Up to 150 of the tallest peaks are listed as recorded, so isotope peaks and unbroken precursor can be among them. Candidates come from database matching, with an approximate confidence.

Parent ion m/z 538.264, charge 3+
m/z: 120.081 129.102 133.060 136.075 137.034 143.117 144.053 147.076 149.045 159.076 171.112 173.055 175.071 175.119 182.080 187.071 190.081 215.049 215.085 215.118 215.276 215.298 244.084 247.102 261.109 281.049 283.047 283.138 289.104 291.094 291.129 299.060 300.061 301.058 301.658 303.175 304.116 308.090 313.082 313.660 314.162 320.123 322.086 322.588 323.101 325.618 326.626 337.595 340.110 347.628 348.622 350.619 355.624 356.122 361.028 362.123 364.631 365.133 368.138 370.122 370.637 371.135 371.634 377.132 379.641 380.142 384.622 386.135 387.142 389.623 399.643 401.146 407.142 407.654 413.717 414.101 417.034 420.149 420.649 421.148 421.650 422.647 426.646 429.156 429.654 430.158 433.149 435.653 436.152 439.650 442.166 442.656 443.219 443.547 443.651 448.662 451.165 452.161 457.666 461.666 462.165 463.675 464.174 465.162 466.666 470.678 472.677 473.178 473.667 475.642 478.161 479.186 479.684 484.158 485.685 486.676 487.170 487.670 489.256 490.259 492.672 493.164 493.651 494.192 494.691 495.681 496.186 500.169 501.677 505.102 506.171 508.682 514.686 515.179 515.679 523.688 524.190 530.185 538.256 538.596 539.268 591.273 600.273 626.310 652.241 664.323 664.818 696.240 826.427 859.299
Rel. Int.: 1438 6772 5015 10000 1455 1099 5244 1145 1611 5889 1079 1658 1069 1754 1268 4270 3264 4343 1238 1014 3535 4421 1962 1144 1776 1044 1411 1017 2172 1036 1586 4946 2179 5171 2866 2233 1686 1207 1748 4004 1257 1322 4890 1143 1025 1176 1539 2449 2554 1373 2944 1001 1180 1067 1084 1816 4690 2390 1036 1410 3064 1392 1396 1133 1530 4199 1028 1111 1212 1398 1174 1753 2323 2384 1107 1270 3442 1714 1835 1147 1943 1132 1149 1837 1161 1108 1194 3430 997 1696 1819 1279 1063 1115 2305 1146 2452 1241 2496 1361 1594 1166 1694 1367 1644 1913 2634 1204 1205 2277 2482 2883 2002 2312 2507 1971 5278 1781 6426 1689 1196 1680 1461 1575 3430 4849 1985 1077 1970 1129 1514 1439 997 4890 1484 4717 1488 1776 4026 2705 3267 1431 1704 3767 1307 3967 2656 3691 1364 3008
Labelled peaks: 175.119 [y1] | 303.175 [y2] | 489.256 [y3] | 626.310 [y4] | 313.660 [y4(2+)] | 826.427 [y6] | 413.717 [y6(2+)] | 600.273 [y9(2+)] | 664.323 [y10(2+)] | 443.219 [y10(3+)] | 187.071 [b2] | 591.273 [y9-H2O(2+)] | 159.076 [a2] | 538.256 [p(3+)] | 314.162 [y4(2+) isotope] | 490.259 [y3 isotope] | 664.818 [y10(2+) isotope]
Best hit: DAVKEEDSLHWQR, highly likely
Modified residues: none; Monoisotopic mass: 1611.7641 Da; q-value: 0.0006; From protein: Pregnancy zone protein (Pzp, Q61838); Protein positions: 1185-1197; Taxon: Mus musculus; Stretches of unproven order: D1-A2, E5-D7, S8-L9

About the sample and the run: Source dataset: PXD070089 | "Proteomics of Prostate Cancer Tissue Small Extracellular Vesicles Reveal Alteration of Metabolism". This sample is of Mus musculus origin. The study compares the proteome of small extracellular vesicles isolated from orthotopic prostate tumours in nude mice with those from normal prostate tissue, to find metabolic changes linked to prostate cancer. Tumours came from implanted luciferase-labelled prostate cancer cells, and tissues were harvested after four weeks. Recorded for this sample: material: prostate tissue small extracellular vesicles; extract: ultracentrifugation with iodixanol density cushion. Digestion protease: trypsin. Spectra from Q Exactive HF, fragmentation method HCD.